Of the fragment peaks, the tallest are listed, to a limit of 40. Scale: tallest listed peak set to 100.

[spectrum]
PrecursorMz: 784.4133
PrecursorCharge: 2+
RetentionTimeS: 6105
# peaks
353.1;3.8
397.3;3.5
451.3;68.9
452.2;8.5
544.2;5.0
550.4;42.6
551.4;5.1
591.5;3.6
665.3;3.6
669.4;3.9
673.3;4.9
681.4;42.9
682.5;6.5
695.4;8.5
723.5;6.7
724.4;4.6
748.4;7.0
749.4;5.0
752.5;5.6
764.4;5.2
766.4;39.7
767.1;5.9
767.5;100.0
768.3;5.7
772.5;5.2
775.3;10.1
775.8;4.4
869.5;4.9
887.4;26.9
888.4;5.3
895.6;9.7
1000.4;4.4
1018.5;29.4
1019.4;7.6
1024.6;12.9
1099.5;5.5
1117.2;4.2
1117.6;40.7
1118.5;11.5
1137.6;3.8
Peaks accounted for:
y1	451.3
y1 iso1	452.2
b5	544.2
y2	550.4
y2 iso1	551.4
b6	673.3
y3	681.4
y3 iso1	682.5
precursor-H2O++	775.3
b8-H2O	869.5
b8	887.4
b8 iso1	888.4
y5	895.6
b9-H2O	1000.4
b9	1018.5
b9 iso1	1019.4
y6	1024.6
b10-H2O	1099.5
b10	1117.6
b10 iso1	1118.5
y7	1137.6
Putative peptide: DSDIIEDVMVK[+304.2071], probability 99%
Mods: a TMTpro tag on K11
Elemental formula: C61[13C]7H115N13[15N]2O24S
Theoretical neutral mass: 1566.8136 Da
Mass error: -1.0 ppm
Intensity explained: 61%
Cleavages seen: 6 of 10
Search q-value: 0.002
Taxon: Homo sapiens
Measured neutral mass: 1566.812 Da
Stretches of unproven order: D1-I4, D7-V8

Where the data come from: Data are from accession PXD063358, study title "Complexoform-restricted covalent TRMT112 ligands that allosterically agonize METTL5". Species of origin: Homo sapiens. Sample conditions: strain: Ramos; material: cells; extract: streptavidin enrichment of probe-labelled proteins (protein-directed ABPP); method: TMT multiplex, MS3, Orbitrap; multiplexed conditions: DMSO or competitors FWG-1A, FWG-1B, FWG-2A, FWG-2B (50 µM, 3 h) followed by alkyne probes FWG-3A, FWG-3B, FWG-4A, FWG-4B (10 µM, 1 h); fraction: 03. The enzyme used for digestion was trypsin. The peptide ions were fragmented by CID. Fragments were measured at unit resolution, so match them within 0.5 m/z.